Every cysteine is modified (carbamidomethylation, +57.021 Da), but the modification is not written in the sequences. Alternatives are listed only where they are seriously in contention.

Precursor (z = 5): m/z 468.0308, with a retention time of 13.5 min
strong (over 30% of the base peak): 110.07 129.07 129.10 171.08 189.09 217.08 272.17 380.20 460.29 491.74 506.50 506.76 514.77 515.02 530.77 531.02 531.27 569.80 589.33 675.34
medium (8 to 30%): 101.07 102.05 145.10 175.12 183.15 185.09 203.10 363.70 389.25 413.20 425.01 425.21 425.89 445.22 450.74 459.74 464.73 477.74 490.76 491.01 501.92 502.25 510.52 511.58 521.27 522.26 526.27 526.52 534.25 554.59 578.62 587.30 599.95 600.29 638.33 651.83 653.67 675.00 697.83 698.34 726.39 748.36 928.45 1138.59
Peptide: DPPKTHM(ox)THHPISDHEATLR (confidence 99%)
Formula: C99H154N32O32S
Calculated monoisotopic mass: 2335.1128 Da
Mass error: +2.1 ppm
Intensity explained: 39%
Cleavages seen: 11 of 19
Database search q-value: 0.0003
Order not shown by the fragments: D1-T5, H6-H9, T18-L19
Peak annotations: 110.07 -> Imm-H, 569.80 -> y10++, 460.29 -> y4, 589.33 -> y5, 380.20 -> y10+++, 185.09 -> a2, 464.73 -> y8++, 363.70 -> y6++, 175.12 -> y1, 928.45 -> y8, 389.25 -> y3, 521.27 -> y9++, 698.34 -> y12-NH3++, 425.89 -> y11+++, 600.29 -> y15+++ iso1, 522.26 -> b5-NH3, 726.39 -> y6, 599.95 -> y15+++, 638.33 -> y11++, 102.05 -> Imm-E, 748.36 -> b13++, 1138.59 -> y10, 413.20 -> internal PISD

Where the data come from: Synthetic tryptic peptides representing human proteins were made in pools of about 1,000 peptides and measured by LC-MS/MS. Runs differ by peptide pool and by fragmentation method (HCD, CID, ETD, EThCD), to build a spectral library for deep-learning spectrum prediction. These are HCD spectra acquired on Orbitrap Fusion ETD. Material: synthetic peptides.